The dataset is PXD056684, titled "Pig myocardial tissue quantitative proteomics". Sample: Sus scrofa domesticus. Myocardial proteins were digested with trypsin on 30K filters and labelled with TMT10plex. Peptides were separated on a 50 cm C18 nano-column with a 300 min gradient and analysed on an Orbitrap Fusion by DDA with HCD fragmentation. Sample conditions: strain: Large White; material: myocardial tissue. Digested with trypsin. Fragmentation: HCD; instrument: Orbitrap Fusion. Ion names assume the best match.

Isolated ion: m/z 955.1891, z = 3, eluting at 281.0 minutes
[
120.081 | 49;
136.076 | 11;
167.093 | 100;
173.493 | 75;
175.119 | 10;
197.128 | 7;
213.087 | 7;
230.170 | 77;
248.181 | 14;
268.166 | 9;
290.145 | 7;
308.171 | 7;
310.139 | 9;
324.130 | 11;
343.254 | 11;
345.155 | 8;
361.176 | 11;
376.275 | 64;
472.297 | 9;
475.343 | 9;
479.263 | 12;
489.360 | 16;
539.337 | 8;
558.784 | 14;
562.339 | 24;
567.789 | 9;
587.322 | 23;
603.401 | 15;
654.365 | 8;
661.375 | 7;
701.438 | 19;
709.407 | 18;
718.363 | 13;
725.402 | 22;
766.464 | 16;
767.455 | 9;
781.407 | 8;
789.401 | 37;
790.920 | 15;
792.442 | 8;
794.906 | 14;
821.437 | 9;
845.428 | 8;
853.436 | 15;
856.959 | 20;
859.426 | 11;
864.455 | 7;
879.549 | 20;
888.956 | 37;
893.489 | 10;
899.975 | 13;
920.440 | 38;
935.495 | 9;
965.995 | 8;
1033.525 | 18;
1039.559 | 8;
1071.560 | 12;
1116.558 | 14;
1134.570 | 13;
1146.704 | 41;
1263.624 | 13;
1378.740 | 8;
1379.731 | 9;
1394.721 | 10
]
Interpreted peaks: F immonium (120.081); Y immonium (136.076); intact tag (230.170); int PAV (268.166); b1 (343.254); y1 (376.275); b2 (472.297); y2 (489.360); b3 (587.322); y3 (603.401); b4 (718.363); y4 (766.464); b5 (789.401); b11 2+ (794.906); b12 2+ (859.426); y5 (879.549); b6 (920.440); b7 (1033.525); b8-H2O (1116.558); b8 (1134.570); y8 (1146.704); b9-H2O (1263.624); b10 (1394.721)
Call: [TMT6plex]-IEDMAMLTFLH[Carbamidomethyl]EPAVLYNLK[TMT6plex] (90%)
Modifications: a TMT 6/10/11-plex tag on the N-terminus, carbamidomethylation on H11 and a TMT 6/10/11-plex tag on K20; Mass error: +0.9 ppm; Bond coverage: 16 of 19